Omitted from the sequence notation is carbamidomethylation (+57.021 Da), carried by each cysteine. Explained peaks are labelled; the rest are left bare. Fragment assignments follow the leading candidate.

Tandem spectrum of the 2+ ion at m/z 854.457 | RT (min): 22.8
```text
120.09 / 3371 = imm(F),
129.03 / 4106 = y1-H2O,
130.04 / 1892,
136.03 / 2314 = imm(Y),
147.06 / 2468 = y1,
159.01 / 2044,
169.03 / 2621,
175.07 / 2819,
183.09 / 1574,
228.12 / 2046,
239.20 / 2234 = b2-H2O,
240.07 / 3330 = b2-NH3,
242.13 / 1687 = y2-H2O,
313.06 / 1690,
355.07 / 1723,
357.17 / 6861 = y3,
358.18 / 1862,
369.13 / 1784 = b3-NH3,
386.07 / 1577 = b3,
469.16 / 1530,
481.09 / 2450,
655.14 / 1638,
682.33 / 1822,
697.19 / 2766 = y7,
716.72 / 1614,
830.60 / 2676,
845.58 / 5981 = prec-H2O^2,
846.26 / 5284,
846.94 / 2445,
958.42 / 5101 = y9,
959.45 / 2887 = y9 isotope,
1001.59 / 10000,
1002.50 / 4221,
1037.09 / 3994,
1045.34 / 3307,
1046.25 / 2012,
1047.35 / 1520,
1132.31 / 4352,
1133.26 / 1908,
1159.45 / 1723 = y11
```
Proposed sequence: QKEYSNNFLGGLPLK, 0.90
Formula: C78H122N20O23
Calculated mass: 1706.8992 Da
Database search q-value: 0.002
Neutral mass: 1706.899 Da

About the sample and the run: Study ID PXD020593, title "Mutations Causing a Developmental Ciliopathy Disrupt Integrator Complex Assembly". Species listed for the study: Drosophila melanogaster and Homo sapiens. Sample details: strain: S2. Digestion protease: trypsin. MS instrument: Orbitrap Fusion. Fragment m/z values are accurate only to about 0.5.